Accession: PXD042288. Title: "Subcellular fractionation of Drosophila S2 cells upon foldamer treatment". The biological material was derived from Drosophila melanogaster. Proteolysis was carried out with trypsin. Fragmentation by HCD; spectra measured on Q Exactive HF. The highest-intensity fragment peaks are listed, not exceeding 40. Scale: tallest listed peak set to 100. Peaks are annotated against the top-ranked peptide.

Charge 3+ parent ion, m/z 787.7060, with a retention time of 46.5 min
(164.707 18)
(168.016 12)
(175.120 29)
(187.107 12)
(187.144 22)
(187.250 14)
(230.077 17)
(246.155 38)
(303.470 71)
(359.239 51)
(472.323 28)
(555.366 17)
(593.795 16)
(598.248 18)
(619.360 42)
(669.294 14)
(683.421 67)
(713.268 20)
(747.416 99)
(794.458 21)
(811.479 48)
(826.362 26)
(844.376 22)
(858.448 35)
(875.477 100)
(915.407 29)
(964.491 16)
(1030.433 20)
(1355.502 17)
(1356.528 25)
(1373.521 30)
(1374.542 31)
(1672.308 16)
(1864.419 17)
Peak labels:
y1 175.120
int(DN) 230.077
y2 246.155
y3 359.239
y4 472.323
b5-H2O 598.248
y5 619.360
y6-CH4SO 683.421
b6-H2O 713.268
y6 747.416
y7-CH4SO 811.479
b7-H2O 826.362
b7 844.376
y7-NH3 858.448
y7 875.477
b8 915.407
b9 1030.433
b13-NH3 1356.528
b13 1373.521
ID: EKDDQDLADNGGDLQQM(+15.99)ILAR
ID confidence: confident, 99%
Other possibilities: none
Modifications: oxidation on M17 | Elemental formula: C95H157N29O39S | Calculated mass: 2360.0914 Da | Error: +2.0 ppm | Organism: Drosophila melanogaster | Precursor neutral mass: 2360.096 Da | Order not shown by the fragments: E1-L7, N10-D13